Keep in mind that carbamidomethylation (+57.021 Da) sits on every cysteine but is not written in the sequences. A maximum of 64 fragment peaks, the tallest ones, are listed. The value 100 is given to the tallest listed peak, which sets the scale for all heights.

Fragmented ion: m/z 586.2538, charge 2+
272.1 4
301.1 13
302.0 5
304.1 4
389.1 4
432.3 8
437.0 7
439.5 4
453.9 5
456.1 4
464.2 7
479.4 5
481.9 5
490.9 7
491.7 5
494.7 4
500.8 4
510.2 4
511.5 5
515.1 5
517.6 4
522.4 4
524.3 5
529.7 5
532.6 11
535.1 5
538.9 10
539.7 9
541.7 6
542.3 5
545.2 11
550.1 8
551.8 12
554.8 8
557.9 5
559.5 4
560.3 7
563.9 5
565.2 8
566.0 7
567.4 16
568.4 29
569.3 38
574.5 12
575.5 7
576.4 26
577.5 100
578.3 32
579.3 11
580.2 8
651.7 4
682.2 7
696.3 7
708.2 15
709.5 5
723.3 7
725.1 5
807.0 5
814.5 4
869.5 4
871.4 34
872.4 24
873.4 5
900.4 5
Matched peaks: 304.1 is y2 +ER | 432.3 is y3 +Q | 579.3 is y4 +F | 708.2 is y5 +E | 871.4 is y6 +Y | 301.1 is b3 +NGE | 464.2 is b4 +Y | 723.3 is b6-NH3 | 565.2 is a5 | 577.5 is p-H2O++ | 872.4 is y6 M+1
Leading candidate: NGEYEFQER
Probability correct: 0.99
Competing matches: none
Elemental formula: C50H70N14O19; Monoisotopic mass: 1170.4942 Da; Precursor error: -1.0 ppm; Intensity explained: 35%; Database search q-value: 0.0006; Protein match: Uncharacterized protein (KP509_16G049100, A0A8T2SYN6); Location: 140-148; Organism: Ceratopteris richardii; Stretches of unproven order: N1-E3, E8-R9

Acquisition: Organism of origin: Ceratopteris richardii. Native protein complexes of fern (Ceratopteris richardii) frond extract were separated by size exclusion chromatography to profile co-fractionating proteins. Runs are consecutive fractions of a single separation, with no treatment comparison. Conditions of this sample: run type: fraction series; material: frond extract; extract: native extract, size exclusion chromatography. Protease for the digest: trypsin. Acquisition was done on Orbitrap Fusion. Fragment tolerance: 0.5 m/z.